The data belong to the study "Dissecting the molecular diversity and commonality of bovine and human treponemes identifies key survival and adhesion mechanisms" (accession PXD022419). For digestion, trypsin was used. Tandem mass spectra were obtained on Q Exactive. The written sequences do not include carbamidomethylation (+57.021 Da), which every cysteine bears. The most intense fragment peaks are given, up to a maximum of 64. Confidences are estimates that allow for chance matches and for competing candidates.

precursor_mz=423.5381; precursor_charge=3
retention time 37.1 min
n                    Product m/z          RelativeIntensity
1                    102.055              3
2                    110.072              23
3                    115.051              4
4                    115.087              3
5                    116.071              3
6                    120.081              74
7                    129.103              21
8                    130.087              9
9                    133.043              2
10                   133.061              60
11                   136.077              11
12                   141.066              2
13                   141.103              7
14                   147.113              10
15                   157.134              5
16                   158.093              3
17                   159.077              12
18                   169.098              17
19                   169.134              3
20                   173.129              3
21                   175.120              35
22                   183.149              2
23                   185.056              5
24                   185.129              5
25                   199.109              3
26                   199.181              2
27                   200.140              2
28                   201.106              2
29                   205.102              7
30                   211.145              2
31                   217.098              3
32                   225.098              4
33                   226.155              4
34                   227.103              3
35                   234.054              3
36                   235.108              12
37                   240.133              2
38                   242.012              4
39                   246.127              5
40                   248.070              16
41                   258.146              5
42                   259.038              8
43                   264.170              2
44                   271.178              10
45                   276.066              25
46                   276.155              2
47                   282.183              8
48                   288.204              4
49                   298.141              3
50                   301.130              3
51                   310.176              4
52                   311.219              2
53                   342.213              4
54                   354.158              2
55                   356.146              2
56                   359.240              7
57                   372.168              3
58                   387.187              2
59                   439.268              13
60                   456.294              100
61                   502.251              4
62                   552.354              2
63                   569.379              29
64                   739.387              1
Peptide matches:
1) AYHFDEPVYK: 90%
Formula: C61H81N13O17 | Theoretical neutral mass: 1267.5873 Da | Mass error: +4.0 ppm | Cleavages seen: 4 of 9 | From protein: Oligopeptide ABC transporter permease OppB (oppB, A0A0B7GQB3) | Neutral mass: 1267.592 Da | Order not shown by the fragments: A1-Y2, F4-V8
Assigned peaks:
* 147.113 = y1
* 310.176 = y2
* 235.108 = b2
* 372.168 = b3
* 129.103 = y1-H2O
* 130.087 = y1-NH3
* 217.098 = b2-H2O
* 354.158 = b3-H2O
* 102.055 = imm(E)
* 110.072 = imm(H)
* 120.081 = imm(F)
* 136.077 = imm(Y)